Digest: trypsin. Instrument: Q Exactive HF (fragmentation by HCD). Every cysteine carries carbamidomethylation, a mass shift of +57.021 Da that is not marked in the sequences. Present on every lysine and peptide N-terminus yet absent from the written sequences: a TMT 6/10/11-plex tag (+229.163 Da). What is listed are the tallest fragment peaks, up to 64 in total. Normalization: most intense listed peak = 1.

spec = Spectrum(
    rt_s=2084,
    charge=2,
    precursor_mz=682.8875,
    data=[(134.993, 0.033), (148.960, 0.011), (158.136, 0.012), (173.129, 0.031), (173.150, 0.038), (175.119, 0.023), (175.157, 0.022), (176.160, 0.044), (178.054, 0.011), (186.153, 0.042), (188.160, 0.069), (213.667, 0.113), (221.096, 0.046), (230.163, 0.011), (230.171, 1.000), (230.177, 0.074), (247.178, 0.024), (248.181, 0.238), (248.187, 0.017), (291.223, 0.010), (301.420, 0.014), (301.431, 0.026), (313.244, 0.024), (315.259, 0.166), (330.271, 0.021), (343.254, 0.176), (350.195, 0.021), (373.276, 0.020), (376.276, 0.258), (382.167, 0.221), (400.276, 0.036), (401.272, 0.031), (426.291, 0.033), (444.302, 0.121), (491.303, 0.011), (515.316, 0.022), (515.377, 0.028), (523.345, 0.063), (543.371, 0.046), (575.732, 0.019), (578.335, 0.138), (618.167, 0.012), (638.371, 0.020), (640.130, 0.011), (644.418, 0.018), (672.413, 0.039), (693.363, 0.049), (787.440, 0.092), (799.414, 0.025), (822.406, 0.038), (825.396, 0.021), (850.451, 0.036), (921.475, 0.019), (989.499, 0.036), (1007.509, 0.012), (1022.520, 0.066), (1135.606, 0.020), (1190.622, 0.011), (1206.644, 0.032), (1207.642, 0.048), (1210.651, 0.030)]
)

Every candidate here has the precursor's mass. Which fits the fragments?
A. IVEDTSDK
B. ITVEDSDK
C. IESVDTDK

(B)
b and y ions matched in the spectrum: 7 for A, 13 for B and 5 for C.

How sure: near certain
Assignments: tag ion 230.171, y1 376.276, b1 343.254, a1 315.259, y3 578.335, b2 444.302, b5 787.440, y7 1022.520, y4 693.363, b3 543.371, b4 672.413, y5 822.406, b7 989.499, b2-H2O 426.291, a3 515.377, y6 921.475, a4 644.418, y2 491.303